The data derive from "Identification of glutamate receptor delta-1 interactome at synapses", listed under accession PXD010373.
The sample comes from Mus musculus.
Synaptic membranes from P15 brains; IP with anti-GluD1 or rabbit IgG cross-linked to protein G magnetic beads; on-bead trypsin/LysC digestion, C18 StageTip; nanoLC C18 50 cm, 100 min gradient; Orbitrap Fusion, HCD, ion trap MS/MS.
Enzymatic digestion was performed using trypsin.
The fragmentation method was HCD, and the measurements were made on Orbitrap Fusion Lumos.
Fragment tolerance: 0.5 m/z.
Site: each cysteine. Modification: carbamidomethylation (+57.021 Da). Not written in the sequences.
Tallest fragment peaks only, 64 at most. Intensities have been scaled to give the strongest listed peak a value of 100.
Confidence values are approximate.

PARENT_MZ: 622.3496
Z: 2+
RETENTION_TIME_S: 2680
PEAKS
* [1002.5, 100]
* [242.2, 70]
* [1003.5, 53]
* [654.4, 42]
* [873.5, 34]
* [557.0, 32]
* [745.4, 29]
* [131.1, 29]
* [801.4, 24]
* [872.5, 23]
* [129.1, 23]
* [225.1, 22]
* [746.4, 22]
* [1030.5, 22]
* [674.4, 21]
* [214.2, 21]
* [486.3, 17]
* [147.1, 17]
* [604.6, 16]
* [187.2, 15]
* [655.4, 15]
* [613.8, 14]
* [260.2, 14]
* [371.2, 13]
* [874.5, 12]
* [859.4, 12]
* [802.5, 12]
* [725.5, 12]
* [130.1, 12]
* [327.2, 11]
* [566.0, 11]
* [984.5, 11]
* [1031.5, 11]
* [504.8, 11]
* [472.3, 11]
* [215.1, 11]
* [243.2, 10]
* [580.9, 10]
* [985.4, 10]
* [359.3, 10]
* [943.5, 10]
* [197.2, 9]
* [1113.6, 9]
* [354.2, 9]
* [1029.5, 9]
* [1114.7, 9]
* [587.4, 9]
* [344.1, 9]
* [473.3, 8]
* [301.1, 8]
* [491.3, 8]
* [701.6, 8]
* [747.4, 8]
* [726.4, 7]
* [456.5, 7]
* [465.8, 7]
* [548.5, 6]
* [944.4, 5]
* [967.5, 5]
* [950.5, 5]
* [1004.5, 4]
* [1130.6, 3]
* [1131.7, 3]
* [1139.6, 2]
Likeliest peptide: LQEQASDLVLK 0.99
Chemical formula: C54H94N14O19 | Theoretical neutral mass: 1242.6820 Da | Species: Mus musculus | Observed mass: 1242.685 Da | Residues whose order the peaks leave open: none
Ions assigned: 129.1 y1-H2O | 147.1 y1 | 214.2 a2 | 225.1 b2-NH3 | 242.2 b2 | 260.2 y2 | 354.2 b3-NH3 | 359.3 y3 | 371.2 b3 | 472.3 y4 | 557.0 y10-H2O(2+) | 566.0 y10(2+) | 587.4 y5 | 674.4 y6 | 745.4 y7 | 873.5 y8 | 874.5 y8 isotope | 967.5 b9-NH3 | 984.5 b9 | 1002.5 y9 | 1003.5 y9 isotope | 1113.6 y10-NH3 | 1130.6 y10